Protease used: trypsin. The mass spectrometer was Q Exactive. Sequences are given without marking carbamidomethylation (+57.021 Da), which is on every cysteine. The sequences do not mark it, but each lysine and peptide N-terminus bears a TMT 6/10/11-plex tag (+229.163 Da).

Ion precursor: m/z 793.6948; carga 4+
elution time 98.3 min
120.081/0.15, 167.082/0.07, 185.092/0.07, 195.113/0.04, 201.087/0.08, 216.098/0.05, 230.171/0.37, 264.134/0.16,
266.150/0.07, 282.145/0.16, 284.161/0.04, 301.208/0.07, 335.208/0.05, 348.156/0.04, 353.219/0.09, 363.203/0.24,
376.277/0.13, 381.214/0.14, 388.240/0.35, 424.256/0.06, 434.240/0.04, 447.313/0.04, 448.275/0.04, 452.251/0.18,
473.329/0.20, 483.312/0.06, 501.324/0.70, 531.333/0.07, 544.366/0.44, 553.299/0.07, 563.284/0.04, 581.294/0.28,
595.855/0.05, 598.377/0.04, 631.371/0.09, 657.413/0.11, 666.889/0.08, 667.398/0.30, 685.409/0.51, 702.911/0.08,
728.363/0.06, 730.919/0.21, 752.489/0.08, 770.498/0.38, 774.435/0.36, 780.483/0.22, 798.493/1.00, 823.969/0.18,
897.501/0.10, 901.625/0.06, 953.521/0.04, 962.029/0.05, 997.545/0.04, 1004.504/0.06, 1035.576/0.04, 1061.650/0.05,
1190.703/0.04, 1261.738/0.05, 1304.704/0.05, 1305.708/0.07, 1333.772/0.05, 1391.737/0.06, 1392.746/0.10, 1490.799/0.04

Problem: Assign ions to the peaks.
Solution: 376.277 is y1 +K; 447.313 is y2 +A; 544.366 is y3 +P; 901.625 is y4 +K; 1061.650 is y5 +C; 531.333 is y5^2+; 1190.703 is y6 +E; 595.855 is y6^2+; 1261.738 is y7 +A; 631.371 is y7^2+; 666.889 is y8^2+ +A; 730.919 is y10^2+ +GA; 774.435 is y11^2+ +S; 823.969 is y12^2+ +V; 897.501 is y13^2+ +F; 962.029 is y14^2+ +E; 997.545 is y15^2+ +A; 301.208 is b1 +A; 388.240 is b2 +S; 501.324 is b3 +I; 598.377 is b4 +P; 685.409 is b5 +S; 798.493 is b6 +L; 483.312 is b3-18; 667.398 is b5-18; 780.483 is b6-18; 1305.708 is b22-18^2+; 473.329 is a3; 657.413 is a5; 770.498 is a6; 167.082 is internal-PS-18; 185.092 is internal-PS; 195.113 is internal-PP; 201.087 is internal-AE; 216.098 is internal-SGA; 264.134 is internal-PPS-18; 266.150 is internal-PSV-18; 282.145 is internal-PPS; 284.161 is internal-PSV; 348.156 is internal-AEF; 381.214 is internal-PPSV; 452.251 is internal-PPSVA; 581.294 is internal-PPSVAE; 120.081 is immonium F; 230.171 is tag ion

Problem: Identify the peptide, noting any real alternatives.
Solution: ASIPSLPPSVAEFVSGAAAECKPAK (prob. 99%)

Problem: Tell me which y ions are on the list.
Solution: y1, y2, y3, y4, y5, y6, y7, y8, y10, y11, y12, y13, y14 and y15.

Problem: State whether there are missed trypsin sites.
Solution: Count: 0.